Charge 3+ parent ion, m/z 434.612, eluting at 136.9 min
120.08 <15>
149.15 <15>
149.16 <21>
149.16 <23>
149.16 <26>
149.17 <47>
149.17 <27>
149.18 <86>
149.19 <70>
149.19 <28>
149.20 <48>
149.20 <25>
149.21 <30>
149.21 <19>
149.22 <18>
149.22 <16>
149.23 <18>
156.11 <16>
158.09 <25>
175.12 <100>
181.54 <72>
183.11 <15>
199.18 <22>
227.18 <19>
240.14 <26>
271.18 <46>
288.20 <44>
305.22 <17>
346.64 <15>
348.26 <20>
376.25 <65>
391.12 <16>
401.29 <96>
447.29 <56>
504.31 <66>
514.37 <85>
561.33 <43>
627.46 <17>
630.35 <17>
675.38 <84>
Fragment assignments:
| m/z | ion |
|---|---|
| 158.09 | y1-NH3 |
| 175.12 | y1 |
| 199.18 | int(LL-CO) |
| 227.18 | int(LL) |
| 271.18 | y2-NH3 |
| 288.20 | y2 |
| 305.22 | cleaved tag |
| 348.26 | a1 |
| 376.25 | b1 |
| 401.29 | y3 |
| 447.29 | b2 |
| 504.31 | b3 |
| 514.37 | y4 |
| 561.33 | b4 |
| 627.46 | y5 |
| 675.38 | b5 |
Best match: (tmtpro)-AAGGNLLILR
Confidence: confident
Mods: a TMTpro tag on the N-terminus
Molecular formula: C52[13C]7H105N15[15N]2O15
Calculated monoisotopic mass: 1300.8152 Da
Bonds covered: 9 of 9
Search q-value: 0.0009
Protein match: F-box only protein 41 (Fbxo41, Q6NS60)
Neutral mass: 1300.814 Da

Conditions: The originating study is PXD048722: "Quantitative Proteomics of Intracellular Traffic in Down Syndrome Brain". The sample was taken from Mus musculus. Conditions of this sample: strain: Ts65Dn x B6C3F1 offspring; material: cerebral cortex synaptic fraction; extract: Triton-insoluble synaptic fraction. Protease: trypsin. The mass spectrometer was Orbitrap Fusion.